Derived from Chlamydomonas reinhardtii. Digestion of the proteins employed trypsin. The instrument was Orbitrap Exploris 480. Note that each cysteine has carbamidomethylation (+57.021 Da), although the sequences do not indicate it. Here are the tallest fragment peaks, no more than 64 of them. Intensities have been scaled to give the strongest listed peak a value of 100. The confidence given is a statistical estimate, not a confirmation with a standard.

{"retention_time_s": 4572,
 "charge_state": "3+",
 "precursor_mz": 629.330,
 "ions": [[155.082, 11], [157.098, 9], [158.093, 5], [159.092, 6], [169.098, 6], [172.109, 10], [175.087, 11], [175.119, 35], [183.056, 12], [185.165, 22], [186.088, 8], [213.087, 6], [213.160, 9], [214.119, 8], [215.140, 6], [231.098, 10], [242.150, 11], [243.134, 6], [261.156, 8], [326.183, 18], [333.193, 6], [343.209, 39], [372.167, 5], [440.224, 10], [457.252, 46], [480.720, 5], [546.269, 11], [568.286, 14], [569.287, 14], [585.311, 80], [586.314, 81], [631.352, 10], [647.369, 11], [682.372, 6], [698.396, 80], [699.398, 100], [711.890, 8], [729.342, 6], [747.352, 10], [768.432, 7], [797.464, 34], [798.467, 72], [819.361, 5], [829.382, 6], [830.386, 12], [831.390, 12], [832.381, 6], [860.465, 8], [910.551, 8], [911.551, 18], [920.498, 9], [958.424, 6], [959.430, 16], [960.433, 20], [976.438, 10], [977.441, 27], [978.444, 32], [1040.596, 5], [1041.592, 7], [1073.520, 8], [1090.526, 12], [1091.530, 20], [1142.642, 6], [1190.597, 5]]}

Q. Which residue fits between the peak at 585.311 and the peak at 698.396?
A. Between the peaks lies a gap of 113.085, matching leucine or isoleucine (L/I), for which the residue mass is 113.084.

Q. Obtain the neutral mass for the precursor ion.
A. 1884.968 Da; that is (m/z − 1.00728) times 3.

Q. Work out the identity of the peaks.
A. y1 +R (175.12); y3 +PA (343.21); y3++ (172.11); y4 +N (457.25); y5 +Q (585.31); y6 +L (698.40); y7 +V (797.46); y8 +I (910.55); b2 +VG (157.10); b3 +G (214.12); b6 +FGQ (546.27); b10 (976.44); y1-NH3 (158.09); y3-NH3 (326.18); y4-NH3 (440.22); y5-NH3 (568.29); b9-H2O (829.38); b10-H2O (958.42)

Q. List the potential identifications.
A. VGGFGQAETEIVLQNPAR
Probability correct: 99%

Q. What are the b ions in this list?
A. b2, b3, b6 and b10.

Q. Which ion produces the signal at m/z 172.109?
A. Assignment for m/z 172.109: y3++, i.e. the last 3 residues (PAR), charge 2+.

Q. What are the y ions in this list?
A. y1, y3, y4, y5, y6, y7 and y8.

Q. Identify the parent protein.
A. Cytochrome f (petA, P23577), residues 265 to 282.